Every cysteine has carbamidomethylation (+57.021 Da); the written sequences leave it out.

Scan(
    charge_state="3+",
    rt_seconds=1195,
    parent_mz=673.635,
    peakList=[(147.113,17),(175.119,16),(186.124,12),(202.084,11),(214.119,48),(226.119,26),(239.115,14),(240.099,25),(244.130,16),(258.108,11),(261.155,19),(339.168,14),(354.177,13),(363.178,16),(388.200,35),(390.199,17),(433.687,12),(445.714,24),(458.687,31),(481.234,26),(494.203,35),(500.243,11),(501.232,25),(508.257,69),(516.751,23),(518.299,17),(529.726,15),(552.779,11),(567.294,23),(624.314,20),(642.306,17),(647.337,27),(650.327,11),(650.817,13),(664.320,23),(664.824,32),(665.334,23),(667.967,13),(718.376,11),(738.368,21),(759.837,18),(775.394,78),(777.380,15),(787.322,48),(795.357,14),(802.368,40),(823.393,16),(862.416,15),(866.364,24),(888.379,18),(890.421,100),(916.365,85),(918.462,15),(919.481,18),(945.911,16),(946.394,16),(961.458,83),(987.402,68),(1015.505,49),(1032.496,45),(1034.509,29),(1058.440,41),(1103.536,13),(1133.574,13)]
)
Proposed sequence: KDDAAGGGDEAAADGAEKEGGK
Certainty: confident, 99%
Elemental formula: C79H127N25O37
Theoretical neutral mass: 2017.8825 Da
Explained intensity: 62%
Bond coverage: 16 of 21
Source protein: NAD(P)-binding domain-containing protein (Esi_0120_0054, D7FIH3)
Fragment annotation: 890.42 (y9), 916.37 (b10), 961.46 (y10), 775.39 (y8), 987.40 (b11), 214.12 (int. AAA), 787.32 (b9), 1032.50 (y11), 1058.44 (b12), 388.20 (y8²⁺), 494.20 (b11²⁺), 458.69 (b10²⁺), 647.34 (y6), 481.23 (y10²⁺), 226.12 (b2-H2O), 501.23 (b5), 445.71 (y9²⁺), 516.75 (y11²⁺), 261.16 (y3), 888.38 (y20²⁺), 759.84 (y17²⁺), 518.30 (y5), 390.20 (y4), 147.11 (y1), 244.13 (b2), 945.91 (y21²⁺), 529.73 (b12²⁺), 795.36 (y18²⁺), 1103.54 (y12), 667.97 (precursor-NH3³⁺), 186.12 (y2-H2O), 258.11 (int. DAA), 718.38 (y7)

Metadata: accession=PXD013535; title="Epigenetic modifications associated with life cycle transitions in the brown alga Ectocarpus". Biological source: Ectocarpus siliculosus. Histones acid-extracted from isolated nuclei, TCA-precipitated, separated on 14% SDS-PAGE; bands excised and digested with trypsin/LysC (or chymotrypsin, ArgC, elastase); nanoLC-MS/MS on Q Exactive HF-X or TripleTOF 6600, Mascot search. Sample conditions: strain: Ec32; material: histones from isolated nuclei; extract: acid-extracted histones, SDS-PAGE gel band, protease digest. Digestion of the proteins employed trypsin. Instrument = Q Exactive HF-X; fragmentation = HCD.